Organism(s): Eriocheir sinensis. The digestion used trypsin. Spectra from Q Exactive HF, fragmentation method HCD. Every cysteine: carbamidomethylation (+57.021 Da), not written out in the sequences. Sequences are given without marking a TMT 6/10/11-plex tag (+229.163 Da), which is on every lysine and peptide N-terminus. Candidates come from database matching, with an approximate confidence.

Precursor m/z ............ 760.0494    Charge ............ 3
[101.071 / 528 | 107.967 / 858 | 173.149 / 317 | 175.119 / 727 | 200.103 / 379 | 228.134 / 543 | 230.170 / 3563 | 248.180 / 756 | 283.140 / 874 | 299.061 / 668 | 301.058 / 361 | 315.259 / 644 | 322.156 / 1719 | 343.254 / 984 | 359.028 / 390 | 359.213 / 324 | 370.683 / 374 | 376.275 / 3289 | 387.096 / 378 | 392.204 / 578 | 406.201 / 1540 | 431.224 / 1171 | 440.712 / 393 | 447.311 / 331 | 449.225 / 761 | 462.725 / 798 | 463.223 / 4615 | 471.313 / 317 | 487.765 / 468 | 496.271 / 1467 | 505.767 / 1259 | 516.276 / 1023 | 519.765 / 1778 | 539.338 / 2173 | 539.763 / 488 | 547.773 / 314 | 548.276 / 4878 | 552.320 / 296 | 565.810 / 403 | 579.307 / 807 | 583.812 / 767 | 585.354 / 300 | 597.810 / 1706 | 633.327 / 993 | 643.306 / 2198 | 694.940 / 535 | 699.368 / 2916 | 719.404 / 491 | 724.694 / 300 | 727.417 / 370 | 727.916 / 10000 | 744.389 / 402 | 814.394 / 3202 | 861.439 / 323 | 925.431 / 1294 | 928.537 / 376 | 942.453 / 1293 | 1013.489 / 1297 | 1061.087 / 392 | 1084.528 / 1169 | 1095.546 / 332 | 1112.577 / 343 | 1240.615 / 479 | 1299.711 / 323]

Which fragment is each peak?
101.071 imm Q | 200.103 AQ internal | 228.134 NI internal | 230.170 tag ion | 283.140 PAN internal | 322.156 b3(2+) | 359.213 b1 | 370.683 b4(2+) | 376.275 y1 | 406.201 b5(2+) | 463.223 b6(2+) | 496.271 b2 | 519.765 b7(2+) | 539.338 y2 | 539.763 b8-17(2+) | 548.276 b8(2+) | 579.307 b3-64 | 597.810 b9(2+) | 633.327 b10(2+) | 643.306 b3 | 699.368 y3 | 814.394 y4 | 861.439 b6-64 | 925.431 b6 | 942.453 y5 | 1013.489 y6 | 1084.528 y7 | 1095.546 b8 | 1240.615 y9

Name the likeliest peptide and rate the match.
EHM(ox)PANIGVAAQN(deam)CYK
ID confidence: 99%
Runners-up: none close

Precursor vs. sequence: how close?
That is an error of -1.1 ppm, since the calculated m/z is 760.0502.

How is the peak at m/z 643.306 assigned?
Identity of m/z 643.306: b3 - the first 3 residues (EHM), charge 1+.